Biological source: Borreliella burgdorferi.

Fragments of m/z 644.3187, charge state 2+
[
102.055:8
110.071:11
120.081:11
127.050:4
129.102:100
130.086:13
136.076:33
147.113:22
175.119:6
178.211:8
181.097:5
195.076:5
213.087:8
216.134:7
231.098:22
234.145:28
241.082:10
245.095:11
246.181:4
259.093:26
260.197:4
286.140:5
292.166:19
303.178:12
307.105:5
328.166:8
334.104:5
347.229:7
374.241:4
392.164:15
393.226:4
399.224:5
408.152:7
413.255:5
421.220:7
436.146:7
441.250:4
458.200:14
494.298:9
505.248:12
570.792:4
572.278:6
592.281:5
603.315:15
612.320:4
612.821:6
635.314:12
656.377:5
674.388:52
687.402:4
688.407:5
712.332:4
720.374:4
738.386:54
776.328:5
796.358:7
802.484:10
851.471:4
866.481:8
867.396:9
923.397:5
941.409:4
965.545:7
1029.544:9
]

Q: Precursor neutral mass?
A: Applying (m/z − 1.00728) × 2 yields 1286.623 Da.

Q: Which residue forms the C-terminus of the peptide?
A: K, that is, lysine.

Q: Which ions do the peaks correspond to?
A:
ion	m/z
a1	102.055
imm F	120.081
y1-H2O	129.102
y1-NH3	130.086
imm Y	136.076
y1	147.113
y2-H2O	216.134
a2	231.098
y2	234.145
b2-H2O	241.082
internal PM[+15.9949]	245.095
b2	259.093
internal YK	292.166
y3	347.229
internal PM[+15.9949]F	392.164
y4	494.298
internal PM[+15.9949]FL	505.248
y9-H2O^2	570.792
internal PM[+15.9949]FLS	592.281
prec-CH4SO^2	612.320
prec-CH4SO^2 isotope	612.821
prec-H2O^2	635.314
y6-CH4SO	674.388
y6-H2O	720.374
y6	738.386
b6-H2O	776.328
y7-CH4SO	802.484
y7	866.481
b7-H2O	923.397
b7	941.409
y8-CH4SO	965.545
y8	1029.544

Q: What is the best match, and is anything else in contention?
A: EEYKPM[+15.9949]FLSK
Posterior probability: 99%

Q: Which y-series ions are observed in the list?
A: y1, y2, y3, y4, y6, y7 and y8.

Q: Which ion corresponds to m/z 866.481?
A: m/z 866.481 is due to y7, that is, the last 7 residues (KPMFLSK), charge 1+.

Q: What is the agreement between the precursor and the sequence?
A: The theoretical value, m/z 644.3181, yields a relative error of +0.9 ppm.

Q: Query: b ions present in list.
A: b2 and b7.